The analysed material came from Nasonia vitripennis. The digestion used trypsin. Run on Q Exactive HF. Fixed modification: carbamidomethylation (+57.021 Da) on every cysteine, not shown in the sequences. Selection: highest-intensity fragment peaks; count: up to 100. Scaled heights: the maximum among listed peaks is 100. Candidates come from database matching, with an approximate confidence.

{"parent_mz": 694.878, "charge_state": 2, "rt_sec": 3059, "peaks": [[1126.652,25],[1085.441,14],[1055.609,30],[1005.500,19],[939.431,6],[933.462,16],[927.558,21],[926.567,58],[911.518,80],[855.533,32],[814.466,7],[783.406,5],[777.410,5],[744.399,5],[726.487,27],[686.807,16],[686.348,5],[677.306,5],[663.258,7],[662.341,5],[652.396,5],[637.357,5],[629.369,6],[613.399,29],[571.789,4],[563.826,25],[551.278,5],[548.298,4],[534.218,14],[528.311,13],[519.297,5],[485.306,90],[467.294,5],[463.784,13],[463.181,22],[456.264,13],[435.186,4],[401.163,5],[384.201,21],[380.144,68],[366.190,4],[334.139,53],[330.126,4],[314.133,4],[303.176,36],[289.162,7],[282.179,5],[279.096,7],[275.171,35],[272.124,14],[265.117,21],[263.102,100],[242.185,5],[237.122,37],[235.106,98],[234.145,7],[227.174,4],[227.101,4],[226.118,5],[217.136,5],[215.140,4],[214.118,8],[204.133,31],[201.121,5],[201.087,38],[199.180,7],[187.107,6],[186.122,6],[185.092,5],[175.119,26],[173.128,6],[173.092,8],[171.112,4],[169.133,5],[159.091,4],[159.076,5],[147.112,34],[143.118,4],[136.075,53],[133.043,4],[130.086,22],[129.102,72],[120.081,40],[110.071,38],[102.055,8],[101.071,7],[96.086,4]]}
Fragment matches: 147.112 is y1 +K; 204.133 is y2 +G; 275.171 is y3 +A; 485.306 is y5 +PI; 613.399 is y6 +K; 726.487 is y7 +L; 855.533 is y8 +E; 926.567 is y9 +A; 463.784 is y9++; 1055.609 is y10 +E; 528.311 is y10++; 1126.652 is y11 +A; 563.826 is y11++; 637.357 is y12++ +F; 263.102 is b2 +DF; 334.139 is b3 +A; 463.181 is b4 +E; 534.218 is b5 +A; 663.258 is b6 +E; 129.102 is y1-H2O; 130.086 is y1-NH3; 186.122 is y2-H2O; 187.107 is y2-NH3; 519.297 is y10-H2O++; 235.106 is a2; 435.186 is a4; 173.092 is int. AE-CO; 201.087 is int. AE; 242.185 is int. LK; 272.124 is int. AEA; 282.179 is int. PIA; 330.126 is int. EAE; 401.163 is int. AEAE; 102.055 is imm(E); 120.081 is imm(F)
Best hit: DFAEAELKPIAGK - 99%
Modified residues: none
Molecular formula: C63H101N15O20
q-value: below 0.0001